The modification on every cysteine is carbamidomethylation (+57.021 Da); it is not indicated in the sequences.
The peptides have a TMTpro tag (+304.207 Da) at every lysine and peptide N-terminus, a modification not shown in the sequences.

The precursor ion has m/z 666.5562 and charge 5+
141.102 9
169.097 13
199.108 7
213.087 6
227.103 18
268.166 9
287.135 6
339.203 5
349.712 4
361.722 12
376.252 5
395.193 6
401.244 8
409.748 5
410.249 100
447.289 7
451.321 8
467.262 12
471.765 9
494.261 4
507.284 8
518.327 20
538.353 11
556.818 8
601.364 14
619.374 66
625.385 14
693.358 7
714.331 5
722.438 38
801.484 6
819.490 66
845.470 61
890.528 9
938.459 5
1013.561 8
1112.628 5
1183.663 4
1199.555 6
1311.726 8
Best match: AAATPEPAVAQPDSTALEGATGQAPPSSK
Probability correct: 99%
Modified residues: only the fixed ones
Calculated mass: 3327.7444 Da
Intensity explained: 91%
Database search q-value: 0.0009
Order not fixed by the main ion series: P5-E6, P7-A8, P12-Q23
Ions assigned: internal PA-28 at 141.102, internal PA at 169.097, internal TP at 199.108, internal PD at 213.087, internal PE at 227.103, internal PAV at 268.166, internal TGQ at 287.135, internal PAVA at 339.203, y4(2+) at 361.722, b1 at 376.252, internal PEPA at 395.193, y5-18(2+) at 401.244, y5(2+) at 410.249, b2 at 447.289, y1 at 451.321, internal PAVAQ at 467.262, internal PEPAV at 494.261, b3 at 518.327, y2 at 538.353, b4-18 at 601.364, b4 at 619.374, y3 at 625.385, y4 at 722.438, y5-18 at 801.484, y5 at 819.490, b6 at 845.470, y6 at 890.528, b8 at 1013.561, b9 at 1112.628, b10 at 1183.663, b11 at 1311.726

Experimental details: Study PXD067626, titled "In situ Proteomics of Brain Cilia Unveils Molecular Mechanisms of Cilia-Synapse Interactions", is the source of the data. Sample origin: Mus musculus. The protein sample was treated with trypsin for digestion. Precursor fragmentation: HCD.